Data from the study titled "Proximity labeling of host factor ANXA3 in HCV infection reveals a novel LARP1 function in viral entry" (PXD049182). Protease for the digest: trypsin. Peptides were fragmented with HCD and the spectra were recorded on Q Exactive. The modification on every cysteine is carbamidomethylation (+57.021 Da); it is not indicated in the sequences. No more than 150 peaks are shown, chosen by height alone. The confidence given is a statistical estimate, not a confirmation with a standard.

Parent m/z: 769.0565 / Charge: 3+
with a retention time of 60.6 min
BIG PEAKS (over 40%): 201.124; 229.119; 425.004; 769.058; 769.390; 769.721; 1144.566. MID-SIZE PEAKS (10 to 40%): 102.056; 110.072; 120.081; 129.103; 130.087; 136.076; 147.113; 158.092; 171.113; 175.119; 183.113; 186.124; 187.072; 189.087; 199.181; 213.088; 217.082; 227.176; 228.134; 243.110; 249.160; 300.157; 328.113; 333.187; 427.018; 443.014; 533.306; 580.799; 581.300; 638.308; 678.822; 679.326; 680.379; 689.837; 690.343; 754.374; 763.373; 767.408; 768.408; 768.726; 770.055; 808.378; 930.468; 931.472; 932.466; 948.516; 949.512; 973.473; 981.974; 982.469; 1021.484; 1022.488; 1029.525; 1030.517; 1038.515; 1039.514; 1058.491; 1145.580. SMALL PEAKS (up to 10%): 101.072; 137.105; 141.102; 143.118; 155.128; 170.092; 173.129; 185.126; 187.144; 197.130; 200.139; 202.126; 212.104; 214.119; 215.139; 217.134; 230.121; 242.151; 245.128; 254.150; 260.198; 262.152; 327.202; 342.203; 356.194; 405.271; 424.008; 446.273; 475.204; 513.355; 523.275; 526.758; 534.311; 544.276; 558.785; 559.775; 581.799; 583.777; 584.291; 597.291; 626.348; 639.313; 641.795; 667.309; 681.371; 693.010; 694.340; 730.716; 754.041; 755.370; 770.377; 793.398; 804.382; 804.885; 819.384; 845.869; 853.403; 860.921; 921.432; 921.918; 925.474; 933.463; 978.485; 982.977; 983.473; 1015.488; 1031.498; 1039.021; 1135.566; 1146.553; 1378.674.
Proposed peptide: DILNQITKPNDVYSFSLASR with an aluminium ion in place of three protons (+23.958 Da) (unlocalised) (strong)
From protein: Ovalbumin (SERPINB14, P01012)
Protein positions: 86-105
Observed mass: 2304.148 Da
Fragment assignments:
- 101.072: Imm-Q
- 120.081: Imm-F
- 136.076: Imm-Y
- 158.092: y1-NH3
- 175.119: y1
- 201.124: a2
- 202.126: a2 M+1
- 229.119: b2
- 230.121: b2 M+1
- 245.128: y2-NH3
- 262.152: y2
- 327.202: TKP internal
- 333.187: y3
- 342.203: b3
- 356.194: LNQ internal
- 446.273: y4
- 533.306: y5
- 534.311: y5 M+1
- 641.795: y11 2+
- 680.379: y6
- 730.716: y19 3+
- 754.374: y13 2+
- 763.373: precursor-NH3 3+
- 767.408: y7
- 768.408: y7 M+1
- 769.058: precursor 3+
- 769.390: precursor 3+ M+1
- 769.721: precursor 3+ M+2
- 770.055: precursor 3+ M+3
- 804.382: b14-H2O 2+
- 804.885: b14-H2O 2+ M+1
- 921.432: b16-H2O 2+
- 921.918: b16-NH3 2+
- 930.468: y8
- 931.472: y8 M+1
- 973.473: y17-H2O 2+
- 978.485: b17-NH3 2+
- 982.469: y17 2+
- 982.977: y17 2+ M+1
- 983.473: y17 2+ M+2
- 1029.525: y9